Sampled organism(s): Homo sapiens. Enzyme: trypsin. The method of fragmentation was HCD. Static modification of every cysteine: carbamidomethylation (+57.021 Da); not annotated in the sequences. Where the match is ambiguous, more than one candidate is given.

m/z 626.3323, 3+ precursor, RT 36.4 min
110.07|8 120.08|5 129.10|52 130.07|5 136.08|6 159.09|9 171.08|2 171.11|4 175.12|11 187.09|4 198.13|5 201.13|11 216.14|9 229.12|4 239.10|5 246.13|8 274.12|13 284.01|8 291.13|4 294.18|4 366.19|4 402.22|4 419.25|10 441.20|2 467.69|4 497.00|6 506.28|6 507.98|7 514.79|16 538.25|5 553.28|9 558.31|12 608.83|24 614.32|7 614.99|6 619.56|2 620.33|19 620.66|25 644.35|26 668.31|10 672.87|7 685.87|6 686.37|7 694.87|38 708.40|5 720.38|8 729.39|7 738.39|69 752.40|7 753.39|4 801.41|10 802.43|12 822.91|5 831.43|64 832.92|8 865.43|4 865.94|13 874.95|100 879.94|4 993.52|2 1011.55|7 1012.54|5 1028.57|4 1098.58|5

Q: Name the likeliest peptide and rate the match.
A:
1) KSWSTATSPLGGERPFR (0.99)

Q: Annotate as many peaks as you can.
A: 120.08 = Imm-F | 159.09 = Imm-W | 171.11 = int. LG | 175.12 = y1 | 198.13 = b2-H2O | 216.14 = b2 | 246.13 = int. SW-CO | 274.12 = int. SW | 402.22 = b3 | 419.25 = y3 | 506.28 = y9-NH3²⁺ | 514.79 = y9²⁺ | 558.31 = y10²⁺ | 608.83 = y11²⁺ | 620.33 = precursor-H2O³⁺ | 620.66 = precursor-NH3³⁺ | 644.35 = y12²⁺ | 685.87 = y13-H2O²⁺ | 686.37 = y13-H2O²⁺ isotope | 694.87 = y13²⁺ | 729.39 = y14-H2O²⁺ | 738.39 = y14²⁺ | 801.41 = y7-NH3 | 822.91 = y15-NH3²⁺ | 831.43 = y15²⁺ | 865.94 = y16-H2O²⁺ | 874.95 = y16²⁺ | 1011.55 = y9-NH3 | 1028.57 = y9 | 1098.58 = b11-H2O